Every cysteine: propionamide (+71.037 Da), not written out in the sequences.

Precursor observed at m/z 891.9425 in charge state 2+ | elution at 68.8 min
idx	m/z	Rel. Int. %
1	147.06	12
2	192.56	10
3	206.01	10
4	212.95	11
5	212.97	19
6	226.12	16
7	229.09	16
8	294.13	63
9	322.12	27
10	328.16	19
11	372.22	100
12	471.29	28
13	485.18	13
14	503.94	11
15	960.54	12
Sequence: CFYNSDGDLLIVPQK
Match probability: 0.90
Also possible: none close
PTMs: only the fixed ones
Precursor mass error: +2.6 ppm
Matched intensity: 71%
Backbone bonds with an ion: 4 of 14
Protein's organism: Bos taurus
Residues the ladder does not order: C1-F2, N4-I11, P13-K15
Ions assigned:
* 147.06 = a1
* 226.12 = int PQ
* 294.13 = a2
* 322.12 = b2
* 372.22 = y3
* 471.29 = y4
* 485.18 = b3

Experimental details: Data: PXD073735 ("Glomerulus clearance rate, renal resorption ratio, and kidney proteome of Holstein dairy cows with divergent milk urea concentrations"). Species: Bos taurus. Recorded for this sample: strain: German Holstein; material: kidney cortex and medulla; medium: total mixed ration, 15% crude protein. Protease for the digest: trypsin. Data acquired on Q Exactive HF.